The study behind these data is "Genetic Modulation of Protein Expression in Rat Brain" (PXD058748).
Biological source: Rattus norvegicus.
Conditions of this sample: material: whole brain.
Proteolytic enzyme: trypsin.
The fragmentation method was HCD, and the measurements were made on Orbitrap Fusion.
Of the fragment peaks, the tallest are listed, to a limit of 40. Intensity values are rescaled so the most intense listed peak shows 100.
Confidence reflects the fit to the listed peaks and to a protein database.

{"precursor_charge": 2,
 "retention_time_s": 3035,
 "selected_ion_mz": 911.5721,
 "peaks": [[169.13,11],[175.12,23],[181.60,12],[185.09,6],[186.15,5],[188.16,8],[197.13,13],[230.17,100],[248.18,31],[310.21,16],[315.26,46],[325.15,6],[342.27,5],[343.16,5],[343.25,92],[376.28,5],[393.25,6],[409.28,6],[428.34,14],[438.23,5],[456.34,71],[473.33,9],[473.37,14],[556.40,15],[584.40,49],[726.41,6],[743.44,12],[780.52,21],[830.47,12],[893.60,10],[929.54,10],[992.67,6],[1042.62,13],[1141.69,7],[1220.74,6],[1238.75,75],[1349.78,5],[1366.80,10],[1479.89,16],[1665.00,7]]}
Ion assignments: internal PV-CO at 169.13 | y1 at 175.12 | internal SP at 185.09 | internal PV at 197.13 | intact tag at 230.17 | internal PVI at 310.21 | a1 at 315.26 | internal PSGT at 343.16 | b1 at 343.25 | internal PVIV at 409.28 | a2 at 428.34 | b2 at 456.34 | a3 at 556.40 | b3 at 584.40 | y7-NH3 at 726.41 | y7 at 743.44 | b5 at 780.52 | y8 at 830.47 | b6 at 893.60 | y9 at 929.54 | b7 at 992.67 | y10 at 1042.62 | y11 at 1141.69 | y12-H2O at 1220.74 | y12 at 1238.75 | y13-NH3 at 1349.78 | y13 at 1366.80 | y14 at 1479.89
Rank 1: [+229.1629]-LLQPVIVSPSGTILR
Confidence: 99%
Mods: a TMT 6/10/11-plex tag on the N-terminus
Molecular formula: C81[13C]4H149N20[15N]O22
Monoisotopic mass: 1821.1291 Da
Precursor mass error: +0.3 ppm
Bonds covered: 9 of 14
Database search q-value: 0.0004
Source protein: Syntaxin-binding protein 5 (Stxbp5, Q9WU70)
Species: Rattus norvegicus
Residues whose order the peaks leave open: P9-L14